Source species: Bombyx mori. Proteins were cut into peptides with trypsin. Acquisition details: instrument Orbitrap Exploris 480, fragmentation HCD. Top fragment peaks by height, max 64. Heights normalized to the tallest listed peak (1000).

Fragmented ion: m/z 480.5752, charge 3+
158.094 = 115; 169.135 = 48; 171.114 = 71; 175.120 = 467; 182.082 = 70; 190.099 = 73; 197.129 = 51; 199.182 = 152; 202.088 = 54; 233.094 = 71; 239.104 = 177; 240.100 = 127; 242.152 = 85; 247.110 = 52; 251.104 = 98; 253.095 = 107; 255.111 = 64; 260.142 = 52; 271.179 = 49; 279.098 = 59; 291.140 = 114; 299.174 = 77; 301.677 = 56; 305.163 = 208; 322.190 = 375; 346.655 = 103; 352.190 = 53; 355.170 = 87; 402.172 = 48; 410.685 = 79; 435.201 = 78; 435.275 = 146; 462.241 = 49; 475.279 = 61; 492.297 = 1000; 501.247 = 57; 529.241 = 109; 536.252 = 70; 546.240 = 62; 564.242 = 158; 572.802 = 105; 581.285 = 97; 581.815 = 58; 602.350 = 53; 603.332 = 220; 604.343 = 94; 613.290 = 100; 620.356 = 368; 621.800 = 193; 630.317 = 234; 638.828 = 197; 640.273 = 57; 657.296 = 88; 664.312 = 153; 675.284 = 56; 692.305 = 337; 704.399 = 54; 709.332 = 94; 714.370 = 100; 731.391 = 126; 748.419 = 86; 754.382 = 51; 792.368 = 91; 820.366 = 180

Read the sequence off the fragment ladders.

Precursor: m/z 480.5752; charge: 3+; neutral mass: 1438.704 Da.

The y-ion series, read from the C-terminus, with a start of 19.018 (water plus a proton):
y1 175.120: +156.102 = R
y2 322.190: +147.070 = F
y3 435.275: +113.085 = L/I
y4 492.297: +57.022 = G
y5 620.356: +128.059 = Q
y6 748.419: +128.063 = Q
Remainder from the last y ion to MH+: 691.29 = a gap of unknown composition

Series: b; read from: N-terminus; start: a proton (1.007):
b2 279.098: +278.091 = a mass that would fit D + Y, or F + M, or M + M(+15.99)
b3 435.201: +156.103 = R
b4 564.242: +129.041 = E
b5 692.305: +128.063 = Q
b6 820.366: +128.061 = Q

Sequence with mass gaps: [278.091 Da]REQQQGLFR. Read L as L or I.

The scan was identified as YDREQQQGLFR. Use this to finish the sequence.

278.091 Da is YD, whose residues add up to 278.090.
Calculated mass 1438.695 Da; observed 1438.704 Da.

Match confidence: very strong
Marked peaks: 158.094 (y1-NH3); 171.114 (int. GL); 175.120 (y1); 251.104 (a2); 279.098 (b2); 299.174 (int. QGL); 305.163 (y2-NH3); 322.190 (y2); 346.655 (b5 2+); 402.172 (b6-NH3 2+); 410.685 (b6 2+); 435.201 (b3); 435.275 (y3); 492.297 (y4); 529.241 (int. DREQ); 536.252 (a4); 546.240 (b4-H2O); 564.242 (b4); 572.802 (y9-NH3 2+); 603.332 (y5-NH3); 620.356 (y5); 630.317 (y10-NH3 2+); 638.828 (y10 2+); 664.312 (a5); 675.284 (b5-NH3); 692.305 (b5); 731.391 (y6-NH3); 748.419 (y6); 792.368 (a6); 820.366 (b6)